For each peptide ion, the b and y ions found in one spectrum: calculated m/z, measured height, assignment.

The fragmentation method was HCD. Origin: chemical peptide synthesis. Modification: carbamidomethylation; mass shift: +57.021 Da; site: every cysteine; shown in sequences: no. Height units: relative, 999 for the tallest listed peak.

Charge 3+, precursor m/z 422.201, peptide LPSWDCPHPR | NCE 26
175.119(46) <y1>
205.119(43) <y3++>
211.144(101) <b2>
253.645(49) <y4++>
272.172(469) <y2>
298.176(15) <b3>
333.661(180) <y5++>
391.174(138) <y6++>
409.231(107) <y3>
484.214(391) <y7++>
506.283(488) <y4>
527.730(999) <y8++>
576.256(630) <y9++>
599.282(15) <b5>
666.314(333) <y5>
781.341(518) <y6>
967.420(136) <y7>
1054.452(141) <y8>

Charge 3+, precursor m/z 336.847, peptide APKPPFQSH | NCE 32
156.077(999) <y1>
169.097(47) <b2>
243.109(353) <y2>
246.152(14) <b5++>
297.192(50) <b3>
308.148(178) <y5++>
356.674(521) <y6++>
371.167(134) <y3>
394.245(134) <b4>
420.722(72) <y7++>
427.232(13) <b8++>
518.236(147) <y4>
615.289(490) <y5>
712.341(868) <y6>

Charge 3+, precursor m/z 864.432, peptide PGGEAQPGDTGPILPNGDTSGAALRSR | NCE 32
155.081(52) <b2>
175.119(31) <y1>
212.103(76) <b3>
262.151(19) <y2>
341.146(230) <b4>
412.183(123) <b5>
459.759(82) <y9++>
540.241(257) <b6>
545.784(7) <y11++>
602.805(11) <y12++>
637.294(11) <b7>
651.331(211) <y13++>
707.873(60) <y14++>
809.342(24) <b9>
812.942(41) <y16++>
817.464(10) <y8>
841.453(64) <y17++>
891.977(305) <y18++>
918.512(93) <y9>
949.490(41) <y19++>
967.412(15) <b11>
978.001(58) <y20++>
1026.527(999) <y21++>
1090.556(62) <y22++>
1090.560(62) <y11>
1126.075(75) <y23++>
1177.548(13) <b13>
1219.107(25) <y25++>
1247.618(59) <y26++>
1290.632(13) <b14>
1301.656(42) <y13>

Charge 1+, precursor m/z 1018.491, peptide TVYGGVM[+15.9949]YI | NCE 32
201.123(350) <b2>
295.165(165) <y2>
364.187(116) <b3>
421.208(70) <b4>
442.201(999) <y3>
478.230(327) <b5>
541.269(144) <y4>
577.298(202) <b6>
818.375(109) <y7>